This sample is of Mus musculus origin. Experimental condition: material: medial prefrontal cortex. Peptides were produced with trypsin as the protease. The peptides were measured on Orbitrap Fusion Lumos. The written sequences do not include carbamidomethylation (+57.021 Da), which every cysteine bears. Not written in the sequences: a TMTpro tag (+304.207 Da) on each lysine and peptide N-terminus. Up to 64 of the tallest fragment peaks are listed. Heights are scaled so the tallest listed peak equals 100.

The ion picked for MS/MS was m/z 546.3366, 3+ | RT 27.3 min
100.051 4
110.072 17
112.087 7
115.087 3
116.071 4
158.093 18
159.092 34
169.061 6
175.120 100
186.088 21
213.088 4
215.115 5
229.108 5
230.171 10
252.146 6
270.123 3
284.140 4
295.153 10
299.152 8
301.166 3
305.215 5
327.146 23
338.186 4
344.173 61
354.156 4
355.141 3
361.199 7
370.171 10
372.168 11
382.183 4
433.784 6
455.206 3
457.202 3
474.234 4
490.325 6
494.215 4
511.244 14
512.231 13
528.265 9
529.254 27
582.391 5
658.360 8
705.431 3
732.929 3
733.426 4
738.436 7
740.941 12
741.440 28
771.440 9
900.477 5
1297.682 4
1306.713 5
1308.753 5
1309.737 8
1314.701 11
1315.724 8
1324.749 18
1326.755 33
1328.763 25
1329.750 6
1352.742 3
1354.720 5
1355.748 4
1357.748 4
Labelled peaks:
175.120 → y1
474.234 → y4
658.360 → y6
771.440 → y7
900.477 → y8
433.784 → b2^2
490.325 → b3^2
582.391 → b5^2
158.093 → y1-NH3
370.171 → y3-NH3
457.202 → y4-NH3
229.108 → y4-NH3^2
112.087 → imm(R-NH3)
305.215 → whole tag
Sequences that fit:
- KEILASPDR - high
PTMs: only the fixed ones | Molecular formula: C60[13C]14H127N15[15N]4O21 | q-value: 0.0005 | Precursor neutral mass: 1635.988 Da